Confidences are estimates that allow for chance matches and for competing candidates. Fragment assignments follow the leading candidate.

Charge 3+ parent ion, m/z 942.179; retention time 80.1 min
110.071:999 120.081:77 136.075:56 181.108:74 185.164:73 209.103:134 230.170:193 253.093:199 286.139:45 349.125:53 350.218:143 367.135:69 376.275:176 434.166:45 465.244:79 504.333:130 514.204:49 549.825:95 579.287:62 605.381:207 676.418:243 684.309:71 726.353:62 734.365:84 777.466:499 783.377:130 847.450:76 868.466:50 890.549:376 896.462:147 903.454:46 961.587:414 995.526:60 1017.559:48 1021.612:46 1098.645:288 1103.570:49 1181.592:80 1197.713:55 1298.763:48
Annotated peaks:
H immonium: 110.071
F immonium: 120.081
internal HA-CO: 181.108
a2: 185.164
internal HA: 209.103
cleaved tag: 230.170
internal HD: 253.093
internal VEG: 286.139
b3: 350.218
internal HDN: 367.135
y1: 376.275
internal DNFG: 434.166
b4: 465.244
y2: 504.333
internal HDNF: 514.204
y8++: 549.825
b5: 579.287
y3: 605.381
y4: 676.418
b6: 726.353
y5: 777.466
b7: 783.377
a8: 868.466
y6: 890.549
b8: 896.462
y7: 961.587
b9: 995.526
y8: 1098.645
b11: 1181.592
y9: 1197.713
y10: 1298.763
Putative peptide: VIHDNFGIVEGLMTTVHAITATQK(tmt)
Certainty: very high, 99%
Intensity explained: 91%
Backbone bonds with an ion: 18 of 23
Order taken from the database: V1-H3, E10-G11, L12-T14

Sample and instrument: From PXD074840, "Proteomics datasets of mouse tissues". The biological material was derived from Mus musculus. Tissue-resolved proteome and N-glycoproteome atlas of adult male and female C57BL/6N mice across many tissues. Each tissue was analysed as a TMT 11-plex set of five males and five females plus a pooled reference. Conditions of this sample: strain: C57BL/6N; sex: male and female mixed in TMT set. The proteins had been digested by trypsin. Instrument = Orbitrap Exploris 240; fragmentation = HCD.